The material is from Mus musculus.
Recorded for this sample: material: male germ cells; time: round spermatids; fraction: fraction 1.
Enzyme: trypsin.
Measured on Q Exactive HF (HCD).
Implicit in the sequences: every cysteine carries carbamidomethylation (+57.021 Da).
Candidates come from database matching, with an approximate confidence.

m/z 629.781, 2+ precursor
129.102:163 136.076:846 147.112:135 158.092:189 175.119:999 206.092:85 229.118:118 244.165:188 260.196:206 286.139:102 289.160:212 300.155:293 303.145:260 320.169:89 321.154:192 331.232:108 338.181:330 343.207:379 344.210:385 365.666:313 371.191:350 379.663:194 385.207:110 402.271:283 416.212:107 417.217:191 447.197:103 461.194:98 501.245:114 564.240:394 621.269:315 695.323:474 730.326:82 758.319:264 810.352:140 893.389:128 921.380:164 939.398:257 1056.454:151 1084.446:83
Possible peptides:
1. YREDGHYYR - 0.99
PTMs: none
Calculated mass: 1257.5527 Da
Backbone bonds with an ion: 6 of 8
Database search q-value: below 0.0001
Source protein: Tudor domain-containing protein 6 (Tdrd6, P61407)
Residues: 1581-1589
Peaks accounted for: 136.076: Imm-Y | 158.092: y1-NH3+ | 175.119: y1+ | 303.145: b2-NH3+ | 320.169: b2+ | 321.154: y2-NH3+ | 338.181: y2+ | 379.663: b6++ | 461.194: b7++ | 501.245: y3+ | 564.240: b4+ | 695.323: y5+ | 730.326: a6+ | 758.319: b6+ | 810.352: y6+ | 893.389: a7+ | 921.380: b7+ | 939.398: y7+ | 1056.454: a8+ | 1084.446: b8+